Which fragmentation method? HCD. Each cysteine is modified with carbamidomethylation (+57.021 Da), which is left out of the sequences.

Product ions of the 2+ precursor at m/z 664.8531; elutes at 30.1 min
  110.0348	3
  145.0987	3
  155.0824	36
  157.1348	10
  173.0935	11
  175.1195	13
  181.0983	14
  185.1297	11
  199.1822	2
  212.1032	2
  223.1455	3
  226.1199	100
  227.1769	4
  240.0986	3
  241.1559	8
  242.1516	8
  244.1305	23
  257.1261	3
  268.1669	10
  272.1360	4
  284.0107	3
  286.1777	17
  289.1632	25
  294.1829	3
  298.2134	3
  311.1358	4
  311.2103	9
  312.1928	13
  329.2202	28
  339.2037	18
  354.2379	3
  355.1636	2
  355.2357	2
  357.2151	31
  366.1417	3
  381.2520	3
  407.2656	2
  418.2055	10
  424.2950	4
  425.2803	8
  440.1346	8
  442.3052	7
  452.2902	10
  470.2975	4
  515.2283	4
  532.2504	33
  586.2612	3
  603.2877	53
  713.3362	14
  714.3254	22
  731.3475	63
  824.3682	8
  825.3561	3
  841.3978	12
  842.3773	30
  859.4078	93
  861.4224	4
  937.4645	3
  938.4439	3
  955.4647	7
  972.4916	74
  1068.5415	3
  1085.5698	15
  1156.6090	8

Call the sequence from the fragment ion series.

Neutral mass 1327.692 Da (precursor m/z 664.8531, 2+).

We read the y series from the C-terminus, starting from water plus a proton (19.018):
y1 175.1195: +156.1017 = R
y2 289.1632: +114.0437 = N
y3 418.2055: +129.0423 = E
y4 532.2504: +114.0449 = N
y5 603.2877: +71.0373 = A
y6 731.3475: +128.0598 = Q
y7 859.4078: +128.0603 = Q
y8 972.4916: +113.0838 = L/I
y9 1085.5698: +113.0782 = L/I
y10 1156.6090: +71.0392 = A
Going from the last y ion to the whole peptide (MH+): 172.09 = a gap consistent with A + T

Series: b; read from: N-terminus; start: a proton (1.007):
b2 173.0935: +172.0862 = a gap consistent with A + T
b3 244.1305: +71.0370 = A
b4 357.2151: +113.0846 = L/I
b5 470.2975: +113.0824 = L/I

The steps fix <gap 172.0862>ALLQQANENR, where a mass stands for residues that they leave open. I and L are not distinguished.

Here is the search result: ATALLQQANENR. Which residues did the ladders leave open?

172.0862 = AT (calculated 172.085)
The whole peptide comes to 1327.684 Da, against 1327.692 measured.

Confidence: very strong
Fragment ions:
a2	145.0987
b2-H2O	155.0824
internal-AL-CO	157.1348
b2	173.0935
y1	175.1195
internal-AL	185.1297
internal-LL-CO	199.1822
b3-H2O	226.1199
internal-LL	227.1769
internal-LQ	242.1516
b3	244.1305
internal-QQ	257.1261
internal-TAL-H2O	268.1669
y2-NH3	272.1360
internal-TAL	286.1777
y2	289.1632
internal-ALL	298.2134
a4	329.2202
b4-H2O	339.2037
internal-LLQ	355.2357
b4	357.2151
y3	418.2055
a5	442.3052
b5-H2O	452.2902
b5	470.2975
y4-NH3	515.2283
y4	532.2504
y5-NH3	586.2612
y5	603.2877
y6-H2O	713.3362
y6-NH3	714.3254
y6	731.3475
y7-H2O	841.3978
y7-NH3	842.3773
y7	859.4078
y8-NH3	955.4647
y8	972.4916
y9-NH3	1068.5415
y9	1085.5698
y10	1156.6090